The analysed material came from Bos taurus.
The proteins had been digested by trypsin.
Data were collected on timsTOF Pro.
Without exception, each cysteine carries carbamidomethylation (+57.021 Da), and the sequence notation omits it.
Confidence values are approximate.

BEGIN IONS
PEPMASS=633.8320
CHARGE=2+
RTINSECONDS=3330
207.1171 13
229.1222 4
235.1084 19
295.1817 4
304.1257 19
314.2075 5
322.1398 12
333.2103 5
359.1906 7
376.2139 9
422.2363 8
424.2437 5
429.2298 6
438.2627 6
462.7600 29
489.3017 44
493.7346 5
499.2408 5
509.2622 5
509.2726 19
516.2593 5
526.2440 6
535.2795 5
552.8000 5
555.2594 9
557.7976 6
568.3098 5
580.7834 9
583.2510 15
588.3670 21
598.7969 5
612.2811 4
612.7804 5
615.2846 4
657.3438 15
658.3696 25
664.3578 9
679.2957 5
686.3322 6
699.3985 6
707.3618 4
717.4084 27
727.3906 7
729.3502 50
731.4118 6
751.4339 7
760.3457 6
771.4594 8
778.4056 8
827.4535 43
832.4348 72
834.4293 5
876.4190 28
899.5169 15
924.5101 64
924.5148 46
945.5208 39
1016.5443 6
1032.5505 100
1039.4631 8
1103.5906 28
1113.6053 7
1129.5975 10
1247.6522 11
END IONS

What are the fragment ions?
376.21 → y3
489.30 → y4
588.37 → y5
717.41 → y6
832.43 → y7
945.52 → y8
1032.55 → y9
1103.59 → y10
235.11 → b2
322.14 → b3
679.30 → b6
359.19 → y3-NH3
699.40 → y6-H2O
304.13 → b3-H2O
760.35 → b7-H2O

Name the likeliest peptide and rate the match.
  YASLDEVLQTK, 0.99